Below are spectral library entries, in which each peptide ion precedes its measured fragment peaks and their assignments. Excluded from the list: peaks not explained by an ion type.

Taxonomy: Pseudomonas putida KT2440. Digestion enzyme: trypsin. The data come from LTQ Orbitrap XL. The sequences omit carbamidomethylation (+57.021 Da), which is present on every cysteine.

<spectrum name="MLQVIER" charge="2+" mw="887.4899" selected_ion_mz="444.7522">
<mz_values>72.081 84.045 86.097 101.071 104.053 175.119 217.137 245.131 313.684 417.245 516.314 627.346 644.371 757.453</mz_values>
<intensity_values>33 5 46 26 47 20 100 13 22 18 35 9 62 14</intensity_values>
<ion>"imm V" "imm E-H2O" "imm L/I" "imm Q" "imm M" "y(1)+" "a(2)+" "b(2)+" "y(5)-H2O++" "y(3)+" "y(4)+" "y(5)-NH3+" "y(5)+" "y(6)+"</ion>
</spectrum>
Reliability: 99%

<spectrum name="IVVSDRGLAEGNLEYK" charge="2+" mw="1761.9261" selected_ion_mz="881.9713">
<mz_values>129.102 130.086 136.075 147.113 185.165 213.160 310.176 625.329 662.860 723.373 872.955 911.536 1040.570 1211.627 1453.762</mz_values>
<intensity_values>43 5 22 24 10 30 100 17 4 5 10 4 18 18 79</intensity_values>
<ion>"y(1)-H2O+" "y(1)-NH3+" "imm Y" "y(1)+" "a(2)+" "b(2)+" "y(2)+" "y(11)++" "b(13)++" "y(6)+" "parent-H2O++" "b(9)+" "b(10)+" "b(12)+" "b(14)+"</ion>
</spectrum>
Reliability: 99%